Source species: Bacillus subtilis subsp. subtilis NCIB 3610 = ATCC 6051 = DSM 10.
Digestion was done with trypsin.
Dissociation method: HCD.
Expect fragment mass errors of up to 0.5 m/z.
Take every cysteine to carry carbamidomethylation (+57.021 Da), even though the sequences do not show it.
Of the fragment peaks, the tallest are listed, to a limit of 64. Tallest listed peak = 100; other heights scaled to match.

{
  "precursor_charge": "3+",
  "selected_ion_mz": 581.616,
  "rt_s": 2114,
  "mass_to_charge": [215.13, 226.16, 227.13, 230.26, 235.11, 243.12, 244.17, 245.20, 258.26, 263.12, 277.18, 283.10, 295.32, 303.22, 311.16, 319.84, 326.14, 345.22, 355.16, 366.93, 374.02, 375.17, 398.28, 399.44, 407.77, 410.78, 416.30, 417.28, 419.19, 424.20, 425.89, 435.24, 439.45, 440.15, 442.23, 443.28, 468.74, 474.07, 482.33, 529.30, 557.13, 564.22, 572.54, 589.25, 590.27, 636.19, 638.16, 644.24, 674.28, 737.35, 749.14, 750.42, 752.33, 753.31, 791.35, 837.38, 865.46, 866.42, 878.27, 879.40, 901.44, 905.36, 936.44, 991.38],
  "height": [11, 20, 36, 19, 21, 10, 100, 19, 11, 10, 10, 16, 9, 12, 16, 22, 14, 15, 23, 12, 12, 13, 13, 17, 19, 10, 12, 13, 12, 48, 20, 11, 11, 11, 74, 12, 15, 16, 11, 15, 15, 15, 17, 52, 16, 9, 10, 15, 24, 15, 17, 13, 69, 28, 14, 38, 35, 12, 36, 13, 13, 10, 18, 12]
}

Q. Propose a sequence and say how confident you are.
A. TKEDM[+15.9949]QELYFPTPK [almost certain, 99%]

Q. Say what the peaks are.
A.
- y2-NH3, 227.13
- y2, 244.17
- y5++, 295.32
- b5++, 311.16
- y3, 345.22
- b6++, 375.17
- y4-H2O or y7-H2O++, 424.20
- b7++, 440.15
- y4, 442.23
- y4 iso1, 443.28
- y5, 589.25
- y5 iso1, 590.27
- b12++, 750.42
- y6, 752.33
- y6 iso1, 753.31
- y7, 865.46
- y7 iso1, 866.42
- b7, 878.27
- b7 iso1, 879.40
- b8, 991.38

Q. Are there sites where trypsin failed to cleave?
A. 1, on the C-terminal side of K2.

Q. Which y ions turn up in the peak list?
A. y2, y3, y4, y5, y6 and y7.